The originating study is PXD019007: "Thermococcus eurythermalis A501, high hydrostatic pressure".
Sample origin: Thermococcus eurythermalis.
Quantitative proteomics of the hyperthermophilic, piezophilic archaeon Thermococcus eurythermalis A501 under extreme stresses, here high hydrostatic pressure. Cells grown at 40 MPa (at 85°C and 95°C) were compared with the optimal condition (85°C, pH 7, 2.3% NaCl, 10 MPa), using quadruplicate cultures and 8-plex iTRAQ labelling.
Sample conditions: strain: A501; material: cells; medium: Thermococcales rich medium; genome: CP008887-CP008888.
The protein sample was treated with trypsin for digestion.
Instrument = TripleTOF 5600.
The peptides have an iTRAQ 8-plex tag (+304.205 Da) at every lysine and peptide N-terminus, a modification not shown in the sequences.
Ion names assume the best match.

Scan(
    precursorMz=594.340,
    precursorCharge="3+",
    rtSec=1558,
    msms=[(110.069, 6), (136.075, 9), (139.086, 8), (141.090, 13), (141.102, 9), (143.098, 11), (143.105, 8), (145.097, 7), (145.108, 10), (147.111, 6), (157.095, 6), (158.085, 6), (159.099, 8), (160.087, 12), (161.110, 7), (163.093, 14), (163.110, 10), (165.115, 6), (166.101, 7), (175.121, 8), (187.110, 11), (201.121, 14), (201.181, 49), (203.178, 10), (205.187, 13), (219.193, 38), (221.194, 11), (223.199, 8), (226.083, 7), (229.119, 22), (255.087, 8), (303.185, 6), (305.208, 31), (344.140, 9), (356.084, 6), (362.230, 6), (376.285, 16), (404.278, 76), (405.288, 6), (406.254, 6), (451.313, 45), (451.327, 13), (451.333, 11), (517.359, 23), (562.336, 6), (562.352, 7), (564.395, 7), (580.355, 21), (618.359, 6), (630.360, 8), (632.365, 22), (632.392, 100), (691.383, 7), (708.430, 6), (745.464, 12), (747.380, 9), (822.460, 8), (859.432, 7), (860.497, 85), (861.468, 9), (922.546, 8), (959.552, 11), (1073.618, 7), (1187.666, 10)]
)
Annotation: 451.313 y1 +K, 580.355 y2 +E, 708.430 y3 +Q, 822.460 y4 +N, 404.278 b1 +V, 517.359 b2 +L, 632.392 b3 +D, 745.464 b4 +I, 860.497 b5 +D, 959.552 b6 +V, 1073.618 b7 +N, 562.352 y2-H2O, 691.383 y3-NH3, 376.285 a1, 201.121 int LD-CO, 229.119 int LD, 344.140 int DID, 305.208 intact tag
Peptide: VLDIDVNQEK (prob. 90%)
PTMs: only the fixed ones
Calculated monoisotopic mass: 1780.0192 Da
Intensity explained: 51%
Bonds covered: 9 of 9
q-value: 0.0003
Protein match: S-layer protein (TEU_07190, A0A097QUH3)
Location: 324-333
Precursor neutral mass: 1779.998 Da